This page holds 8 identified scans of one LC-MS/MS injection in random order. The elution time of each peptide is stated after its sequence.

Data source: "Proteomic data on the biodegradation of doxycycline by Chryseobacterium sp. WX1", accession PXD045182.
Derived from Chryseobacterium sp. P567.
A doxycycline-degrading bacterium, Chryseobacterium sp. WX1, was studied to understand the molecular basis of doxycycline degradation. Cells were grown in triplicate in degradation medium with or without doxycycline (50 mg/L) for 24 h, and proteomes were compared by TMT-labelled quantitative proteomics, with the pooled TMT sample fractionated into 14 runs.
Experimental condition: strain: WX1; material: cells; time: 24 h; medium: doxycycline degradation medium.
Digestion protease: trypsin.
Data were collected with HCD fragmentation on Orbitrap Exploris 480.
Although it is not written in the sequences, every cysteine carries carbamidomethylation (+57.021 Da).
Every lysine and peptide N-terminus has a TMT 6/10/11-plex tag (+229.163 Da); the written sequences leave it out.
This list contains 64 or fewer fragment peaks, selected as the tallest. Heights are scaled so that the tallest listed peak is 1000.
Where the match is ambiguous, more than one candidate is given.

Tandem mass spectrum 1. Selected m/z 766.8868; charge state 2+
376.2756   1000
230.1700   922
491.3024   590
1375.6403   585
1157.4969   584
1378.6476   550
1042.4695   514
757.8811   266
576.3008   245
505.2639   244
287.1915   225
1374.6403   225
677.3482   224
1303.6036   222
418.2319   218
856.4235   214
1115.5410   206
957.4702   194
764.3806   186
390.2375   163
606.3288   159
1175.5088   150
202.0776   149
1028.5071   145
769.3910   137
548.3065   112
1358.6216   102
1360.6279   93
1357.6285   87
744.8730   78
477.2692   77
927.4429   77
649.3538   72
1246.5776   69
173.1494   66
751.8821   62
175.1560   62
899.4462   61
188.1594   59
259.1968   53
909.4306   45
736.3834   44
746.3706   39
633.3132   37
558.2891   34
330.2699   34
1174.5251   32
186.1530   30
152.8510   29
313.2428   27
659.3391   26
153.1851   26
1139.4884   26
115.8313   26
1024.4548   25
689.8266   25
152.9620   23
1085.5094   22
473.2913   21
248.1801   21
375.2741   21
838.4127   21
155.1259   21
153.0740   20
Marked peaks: cleaved tag = 230.1700; a1 = 259.1968; b1 = 287.1915; y1 = 376.2756; a2 = 390.2375; b2 = 418.2319; y2-H2O = 473.2913; a3 = 477.2692; y2 = 491.3024; b3 = 505.2639; a4 = 548.3065; b4-H2O = 558.2891; b4 = 576.3008; y3 = 606.3288; a5 = 649.3538; b5-H2O = 659.3391; b5 = 677.3482; a6 = 736.3834; b6-H2O = 746.3706; p-H2O++ = 757.8811; b6 = 764.3806; y4 = 769.3910; y5-H2O = 838.4127; y5 = 856.4235; a7 = 899.4462; b7-H2O = 909.4306; b7 = 927.4429; y6 = 957.4702; b8-H2O = 1024.4548; y7 = 1028.5071; b8 = 1042.4695; y8 = 1115.5410; b9-H2O = 1139.4884; b9 = 1157.4969; y9 = 1246.5776
Likeliest peptide: GMSATSYDDK - high, 99%
Recorded at 20.4 min

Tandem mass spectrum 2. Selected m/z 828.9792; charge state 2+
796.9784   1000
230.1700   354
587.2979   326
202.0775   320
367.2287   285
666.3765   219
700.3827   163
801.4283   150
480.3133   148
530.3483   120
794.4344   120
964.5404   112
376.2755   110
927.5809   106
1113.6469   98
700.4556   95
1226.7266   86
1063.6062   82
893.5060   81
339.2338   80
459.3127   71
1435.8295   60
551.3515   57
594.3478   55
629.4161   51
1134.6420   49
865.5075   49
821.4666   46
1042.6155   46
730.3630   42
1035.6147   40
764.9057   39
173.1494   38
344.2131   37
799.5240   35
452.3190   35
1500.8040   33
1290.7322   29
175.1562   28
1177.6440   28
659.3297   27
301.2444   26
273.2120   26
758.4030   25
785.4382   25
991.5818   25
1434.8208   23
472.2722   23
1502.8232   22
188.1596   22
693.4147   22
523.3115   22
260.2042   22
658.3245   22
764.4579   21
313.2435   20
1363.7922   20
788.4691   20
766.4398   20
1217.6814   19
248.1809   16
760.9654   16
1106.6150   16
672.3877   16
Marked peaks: cleaved tag = 230.1700; a1 = 339.2338; b1 = 367.2287; y1 = 376.2755; a2 = 452.3190; y2-CH4SO = 459.3127; b2 = 480.3133; y2 = 523.3115; y3-CH4SO = 530.3483; b3 = 551.3515; y3 = 594.3478; y4-CH4SO = 629.4161; b4 = 666.3765; y4 = 693.4147; y5-CH4SO = 700.4556; y5 = 764.4579; a5 = 766.4398; b5 = 794.4344; p-CH4SO++ = 796.9784; y6-CH4SO = 799.5240; a6 = 865.5075; b6 = 893.5060; y7-CH4SO = 927.5809; b7 = 964.5404; y7 = 991.5818; a8 = 1035.6147; y8-CH4SO = 1042.6155; b8 = 1063.6062; y8 = 1106.6150; y9-CH4SO = 1113.6469; b9 = 1134.6420; y9 = 1177.6440; b10-CH4SO = 1217.6814; y10-CH4SO = 1226.7266; y10 = 1290.7322
Likeliest peptide: HIADQVAVAM[Oxidation]K - high, 99%
Recorded at 22.1 min

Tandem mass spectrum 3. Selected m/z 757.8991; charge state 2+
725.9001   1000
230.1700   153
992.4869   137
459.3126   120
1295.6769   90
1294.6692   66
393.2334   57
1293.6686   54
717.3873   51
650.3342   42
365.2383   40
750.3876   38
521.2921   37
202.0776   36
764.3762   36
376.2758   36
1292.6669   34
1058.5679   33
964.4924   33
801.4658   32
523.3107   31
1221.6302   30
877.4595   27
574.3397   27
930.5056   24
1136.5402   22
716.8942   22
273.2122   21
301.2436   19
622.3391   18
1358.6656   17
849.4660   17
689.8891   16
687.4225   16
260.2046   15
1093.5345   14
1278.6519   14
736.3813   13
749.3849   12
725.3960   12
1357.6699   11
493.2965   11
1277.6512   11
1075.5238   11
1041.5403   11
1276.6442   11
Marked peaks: cleaved tag = 230.1700; a1 = 365.2383; y1 = 376.2758; b1 = 393.2334; y2-CH4SO = 459.3126; a2 = 493.2965; b2 = 521.2921; y2 = 523.3107; y3-CH4SO = 574.3397; a3 = 622.3391; b3 = 650.3342; y4-CH4SO = 687.4225; p-CH4SO++ = 725.9001; a4 = 736.3813; p-NH3++ = 749.3849; b4 = 764.3762; y5-CH4SO = 801.4658; a5 = 849.4660; b5 = 877.4595; y6-CH4SO = 930.5056; a6 = 964.4924; b6 = 992.4869; y7-CH4SO = 1058.5679; b7-CH4SO = 1075.5238
Likeliest peptide: YQENLDM[Oxidation]K - high, 99%
Recorded at 21.1 min

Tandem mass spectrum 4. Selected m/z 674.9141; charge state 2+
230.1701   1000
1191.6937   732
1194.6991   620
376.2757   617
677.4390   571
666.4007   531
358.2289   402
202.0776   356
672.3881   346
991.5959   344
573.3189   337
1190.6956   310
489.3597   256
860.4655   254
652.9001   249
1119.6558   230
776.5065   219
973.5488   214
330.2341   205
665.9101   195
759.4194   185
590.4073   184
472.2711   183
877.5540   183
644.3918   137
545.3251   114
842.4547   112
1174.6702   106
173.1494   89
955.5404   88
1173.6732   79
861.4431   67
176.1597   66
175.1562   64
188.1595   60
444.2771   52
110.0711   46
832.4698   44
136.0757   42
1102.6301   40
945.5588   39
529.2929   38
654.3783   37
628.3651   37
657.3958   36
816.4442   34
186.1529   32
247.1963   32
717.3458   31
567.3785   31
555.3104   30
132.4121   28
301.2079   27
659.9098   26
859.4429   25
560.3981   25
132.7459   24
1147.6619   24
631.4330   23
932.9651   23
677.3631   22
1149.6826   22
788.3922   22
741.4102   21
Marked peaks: cleaved tag = 230.1701; a1 = 330.2341; b1 = 358.2289; y1 = 376.2757; a2 = 444.2771; b2 = 472.2711; y2 = 489.3597; a3 = 545.3251; b3-H2O = 555.3104; b3 = 573.3189; y3 = 590.4073; a4 = 644.3918; b4-H2O = 654.3783; p-H2O++ = 665.9101; p-NH3++ = 666.4007; b4 = 672.3881; y4 = 677.4390; b5-H2O = 741.4102; b5 = 759.4194; y5 = 776.5065; a6 = 832.4698; b6-H2O = 842.4547; b6 = 860.4655; y6 = 877.5540; a7 = 945.5588; b7-H2O = 955.5404; b7 = 973.5488; y7 = 991.5959
Likeliest peptide: QNTVSTIK - fairly high, 85%; alternatively QNTVSTLK - very low, 15%
Leucine and isoleucine cannot be told apart here.
Recorded at 20.1 min

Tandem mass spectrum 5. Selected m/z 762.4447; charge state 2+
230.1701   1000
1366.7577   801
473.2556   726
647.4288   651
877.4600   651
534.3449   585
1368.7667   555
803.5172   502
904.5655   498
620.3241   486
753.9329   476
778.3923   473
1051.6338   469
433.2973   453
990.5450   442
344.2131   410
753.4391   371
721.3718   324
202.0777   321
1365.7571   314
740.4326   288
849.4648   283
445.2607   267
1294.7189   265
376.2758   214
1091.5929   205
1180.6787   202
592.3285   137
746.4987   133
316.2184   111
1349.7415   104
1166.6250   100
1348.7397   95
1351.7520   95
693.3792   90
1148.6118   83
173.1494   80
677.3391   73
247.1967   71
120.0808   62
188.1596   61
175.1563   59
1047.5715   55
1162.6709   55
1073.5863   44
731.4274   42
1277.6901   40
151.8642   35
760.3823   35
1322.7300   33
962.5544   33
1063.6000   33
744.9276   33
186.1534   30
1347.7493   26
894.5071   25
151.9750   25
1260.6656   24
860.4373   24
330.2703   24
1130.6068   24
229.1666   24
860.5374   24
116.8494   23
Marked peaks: Imm-F = 120.0808; cleaved tag = 230.1701; a1 = 316.2184; b1 = 344.2131; y1 = 376.2758; y2 = 433.2973; a2 = 445.2607; b2 = 473.2556; y3 = 534.3449; a3 = 592.3285; b3 = 620.3241; y4 = 647.4288; a4 = 693.3792; b4 = 721.3718; y5 = 746.4987; p-H2O++ = 753.4391; p-NH3++ = 753.9329; b5-H2O = 760.3823; b5 = 778.3923; y6 = 803.5172; a6 = 849.4648; b6-NH3 = 860.4373; b6 = 877.4600; y7 = 904.5655; a7 = 962.5544; b7 = 990.5450; y8 = 1051.6338; a8 = 1063.6000; b8-H2O = 1073.5863; b8 = 1091.5929; b9-H2O = 1130.6068; b9 = 1148.6118; y9-H2O = 1162.6709; y9 = 1180.6787
Likeliest peptide: NEFTGVLTGK - high, 99%
Recorded at 33.1 min

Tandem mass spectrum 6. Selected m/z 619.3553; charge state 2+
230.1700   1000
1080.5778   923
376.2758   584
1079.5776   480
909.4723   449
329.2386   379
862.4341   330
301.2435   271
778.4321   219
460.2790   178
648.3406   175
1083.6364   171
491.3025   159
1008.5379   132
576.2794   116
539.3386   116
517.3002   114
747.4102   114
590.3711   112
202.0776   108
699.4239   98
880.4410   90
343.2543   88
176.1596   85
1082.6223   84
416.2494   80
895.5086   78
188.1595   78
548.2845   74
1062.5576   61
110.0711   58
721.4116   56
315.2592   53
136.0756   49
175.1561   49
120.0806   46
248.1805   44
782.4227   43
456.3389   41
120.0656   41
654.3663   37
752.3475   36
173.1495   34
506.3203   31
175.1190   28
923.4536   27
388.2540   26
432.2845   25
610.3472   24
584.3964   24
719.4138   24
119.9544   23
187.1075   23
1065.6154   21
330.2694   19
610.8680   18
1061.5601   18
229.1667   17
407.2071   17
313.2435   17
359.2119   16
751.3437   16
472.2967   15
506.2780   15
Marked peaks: cleaved tag = 230.1700; a1 = 301.2435; b1 = 329.2386; y1 = 376.2758; a2 = 432.2845; b2 = 460.2790; y2 = 491.3025; b3 = 517.3002; y3 = 590.3711; p-H2O++ = 610.3472; b4 = 648.3406; a5 = 719.4138; y4 = 721.4116; b5 = 747.4102; y5 = 778.4321; b6 = 862.4341; y6 = 909.4723
Likeliest peptide: VMGMVDK - high, 99%
Recorded at 29.4 min

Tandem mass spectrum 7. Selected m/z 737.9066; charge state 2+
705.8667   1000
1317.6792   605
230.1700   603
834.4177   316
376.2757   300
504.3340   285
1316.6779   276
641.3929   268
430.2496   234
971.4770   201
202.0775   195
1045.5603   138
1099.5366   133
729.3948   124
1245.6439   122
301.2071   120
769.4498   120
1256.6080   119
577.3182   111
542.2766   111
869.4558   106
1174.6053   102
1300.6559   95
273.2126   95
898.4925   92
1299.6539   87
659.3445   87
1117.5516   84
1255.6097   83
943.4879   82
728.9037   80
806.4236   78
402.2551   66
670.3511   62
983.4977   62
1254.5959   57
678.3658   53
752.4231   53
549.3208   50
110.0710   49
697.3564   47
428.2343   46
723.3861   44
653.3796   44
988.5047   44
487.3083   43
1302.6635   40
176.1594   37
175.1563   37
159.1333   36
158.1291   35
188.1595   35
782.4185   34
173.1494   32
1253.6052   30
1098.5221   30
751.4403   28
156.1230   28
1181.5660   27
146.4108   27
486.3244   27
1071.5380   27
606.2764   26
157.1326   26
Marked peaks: Imm-H = 110.0710; cleaved tag = 230.1700; a1 = 273.2126; b1 = 301.2071; y1 = 376.2757; a2 = 402.2551; b2 = 430.2496; y2-H2O = 486.3244; y2-NH3 = 487.3083; y2 = 504.3340; a3 = 549.3208; b3 = 577.3182; y3 = 641.3929; p-H2O++ = 728.9037; p-NH3++ = 729.3948; y4-H2O = 751.4403; y4-NH3 = 752.4231; y4 = 769.4498; a5 = 806.4236; b5 = 834.4177; y5 = 898.4925; a6 = 943.4879; b6 = 971.4770; y6 = 1045.5603; a7 = 1071.5380; b7 = 1099.5366; y7 = 1174.6053
Likeliest peptide: AEFEQHQK - high, 99%
Recorded at 16.2 min

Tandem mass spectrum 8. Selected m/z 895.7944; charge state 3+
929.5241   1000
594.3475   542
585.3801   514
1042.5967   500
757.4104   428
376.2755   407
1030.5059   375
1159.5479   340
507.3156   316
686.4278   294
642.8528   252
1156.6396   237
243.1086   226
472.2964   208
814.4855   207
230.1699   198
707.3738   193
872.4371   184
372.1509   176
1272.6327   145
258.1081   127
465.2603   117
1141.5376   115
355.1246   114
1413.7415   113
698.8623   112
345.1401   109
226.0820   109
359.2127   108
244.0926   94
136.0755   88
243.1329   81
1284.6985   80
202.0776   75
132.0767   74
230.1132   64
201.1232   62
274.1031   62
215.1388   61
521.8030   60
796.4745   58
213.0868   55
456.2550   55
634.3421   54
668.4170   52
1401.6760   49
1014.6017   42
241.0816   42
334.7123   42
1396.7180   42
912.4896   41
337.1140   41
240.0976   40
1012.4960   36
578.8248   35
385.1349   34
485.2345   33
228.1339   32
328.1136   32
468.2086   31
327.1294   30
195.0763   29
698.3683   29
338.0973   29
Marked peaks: Imm-Y = 136.0755; int(LT) = 215.1388; int(IN) = 228.1339; int(TQ) = 230.1132; cleaved tag = 230.1699; int(QE-H2O) = 240.0976; int(NQ) = 243.1086; int(EI) = 243.1329; int(QD) = 244.0926; int(QE) = 258.1081; int(TGD) = 274.1031; int(TQD-H2O) = 327.1294; int(TQD) = 345.1401; b1 = 359.2127; int(NQE) = 372.1509; y1 = 376.2755; b2 = 472.2964; int(INQE) = 485.2345; y2 = 507.3156; b3 = 585.3801; y3 = 594.3475; b4-H2O = 668.4170; b4 = 686.4278; y4 = 757.4104; b5-H2O = 796.4745; b5 = 814.4855; y5 = 872.4371; b6-NH3 = 912.4896; y7-H2O = 1012.4960; a7 = 1014.6017; y7 = 1030.5059; b7 = 1042.5967; y8-H2O = 1141.5376; b8 = 1156.6396; y8 = 1159.5479; y9 = 1272.6327; b9 = 1284.6985; b10-NH3 = 1396.7180; y10 = 1401.6760; b10 = 1413.7415
Likeliest peptide: ELLTQDINQEIETGDYSMK - high, 99%
Recorded at 38.8 min